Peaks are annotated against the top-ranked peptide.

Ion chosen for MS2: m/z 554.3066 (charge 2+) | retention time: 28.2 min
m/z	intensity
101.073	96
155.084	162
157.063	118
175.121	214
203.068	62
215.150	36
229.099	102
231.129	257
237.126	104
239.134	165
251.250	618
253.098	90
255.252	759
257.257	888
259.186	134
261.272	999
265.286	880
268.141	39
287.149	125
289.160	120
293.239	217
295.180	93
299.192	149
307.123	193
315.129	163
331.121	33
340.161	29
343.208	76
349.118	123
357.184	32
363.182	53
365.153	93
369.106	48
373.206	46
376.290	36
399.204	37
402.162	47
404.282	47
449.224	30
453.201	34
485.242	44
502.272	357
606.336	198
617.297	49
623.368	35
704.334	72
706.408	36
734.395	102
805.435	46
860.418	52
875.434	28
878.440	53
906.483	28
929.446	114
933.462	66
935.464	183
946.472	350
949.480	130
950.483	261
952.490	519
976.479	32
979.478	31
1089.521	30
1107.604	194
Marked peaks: 175.121 -> y1 +R, 502.272 -> y4 +QAQ, 617.297 -> y5 +D, 704.334 -> y6 +S, 404.282 -> b1 +[+304.2071]-V, 606.336 -> b3 +SD, 734.395 -> b4 +Q, 805.435 -> b5 +A, 357.184 -> y3-NH3, 485.242 -> y4-NH3, 376.290 -> a1, 706.408 -> a4, 1107.604 -> parent
Proposed sequence: [+304.2071]-VSDQAQR
Probability correct: 90%
Modifications: a TMTpro tag on the N-terminus | Formula: C39[13C]7H79N13[15N]2O16 | Monoisotopic mass: 1106.6005 Da | Order not shown by the fragments: none

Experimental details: The sample material stems from Cricetulus griseus. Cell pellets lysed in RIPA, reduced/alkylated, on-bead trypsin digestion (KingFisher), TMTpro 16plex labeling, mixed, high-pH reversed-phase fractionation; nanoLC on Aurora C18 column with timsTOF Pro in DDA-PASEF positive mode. Recorded for this sample: run type: fraction series; strain: CHO-K1 GS; material: cells; extract: tryptic peptides, high pH reversed-phase fraction; fraction: fraction 1. Peptides were produced with trypsin as the protease. The measurements were made on timsTOF Pro.